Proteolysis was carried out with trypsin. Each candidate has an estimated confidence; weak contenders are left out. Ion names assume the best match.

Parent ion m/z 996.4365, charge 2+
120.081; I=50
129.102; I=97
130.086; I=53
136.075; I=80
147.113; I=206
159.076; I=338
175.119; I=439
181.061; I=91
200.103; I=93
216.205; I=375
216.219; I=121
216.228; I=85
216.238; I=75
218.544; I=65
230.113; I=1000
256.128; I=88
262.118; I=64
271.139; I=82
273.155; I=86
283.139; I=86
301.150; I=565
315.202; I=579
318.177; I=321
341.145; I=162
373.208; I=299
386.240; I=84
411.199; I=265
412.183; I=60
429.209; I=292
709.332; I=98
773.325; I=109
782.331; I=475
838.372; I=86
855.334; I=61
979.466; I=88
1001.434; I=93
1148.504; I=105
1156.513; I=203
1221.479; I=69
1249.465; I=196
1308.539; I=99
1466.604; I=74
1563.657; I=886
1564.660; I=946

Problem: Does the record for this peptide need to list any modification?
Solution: Yes. Present: carbamidomethylation on C9 and carbamidomethylation on C13.

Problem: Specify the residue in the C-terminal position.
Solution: That is lysine (K).

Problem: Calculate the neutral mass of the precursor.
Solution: Neutral mass = 2 × (m/z − 1.00728) = 1990.858 Da.

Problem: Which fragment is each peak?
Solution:
- b3, 230.113
- y13 isotope, 1564.660
- y13, 1563.657
- y3, 315.202
- b4, 301.150
- y13^2, 782.331
- b2, 159.076
- b5, 429.209
- b5-H2O, 411.199
- y1, 147.113
- y13-H2O^2, 773.325
- y9, 1148.504
- y10, 1308.539
- y6, 709.332
- y1-H2O, 129.102
- int AQ, 200.103
- y8, 1001.434
- int PGT, 256.128
- y7, 838.372
- b4-H2O, 283.139
- a4, 273.155
- y4, 386.240
- int AAQ, 271.139
- Imm-Y, 136.075
- y12, 1466.604
- b5-NH3, 412.183
- y1-NH3, 130.086
- Imm-F, 120.081

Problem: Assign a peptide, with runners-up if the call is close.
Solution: {"TGAAQPGTC[+57.0215]FYEC[+57.0215]YAPAK": "confident"}

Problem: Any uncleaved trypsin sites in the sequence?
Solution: No.

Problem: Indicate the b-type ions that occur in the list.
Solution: b2, b3, b4 and b5.